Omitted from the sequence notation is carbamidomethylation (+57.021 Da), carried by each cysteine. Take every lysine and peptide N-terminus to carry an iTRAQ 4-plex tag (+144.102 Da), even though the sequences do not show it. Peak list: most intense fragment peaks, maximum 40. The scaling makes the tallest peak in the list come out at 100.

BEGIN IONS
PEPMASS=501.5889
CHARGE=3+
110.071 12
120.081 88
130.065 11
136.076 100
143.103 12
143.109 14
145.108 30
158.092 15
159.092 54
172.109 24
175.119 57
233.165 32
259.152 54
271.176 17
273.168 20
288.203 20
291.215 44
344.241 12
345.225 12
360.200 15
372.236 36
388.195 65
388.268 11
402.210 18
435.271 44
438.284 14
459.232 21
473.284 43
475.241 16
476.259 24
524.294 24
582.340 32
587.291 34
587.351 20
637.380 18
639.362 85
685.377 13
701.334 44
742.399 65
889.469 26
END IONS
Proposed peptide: QEGQNYGFFLR
ID confidence: 0.99
Runners-up: nothing close
Modified residues: only the fixed ones | Molecular formula: C66[13C]3H99N18[15N]O19 | Monoisotopic mass: 1501.7436 Da | Precursor error: +0.9 ppm | Bonds covered: 10 of 10 | Measured neutral mass: 1501.745 Da
Fragment ions: 175.119 = y1 | 288.203 = y2 | 435.271 = y3 | 582.340 = y4 | 639.362 = y5 | 273.168 = b1 | 402.210 = b2 | 459.232 = b3 | 587.291 = b4 | 701.334 = b5 | 158.092 = y1-NH3 | 271.176 = y2-NH3 | 120.081 = immonium F | 136.076 = immonium Y | 145.108 = intact tag

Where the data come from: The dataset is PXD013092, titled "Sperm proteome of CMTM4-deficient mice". Derived from Mus musculus. Recorded for this sample: material: sperm; itraq mix: Cmtm4 knockout and wild type. Peptides were generated by digestion with trypsin. The spectra were recorded on Q Exactive.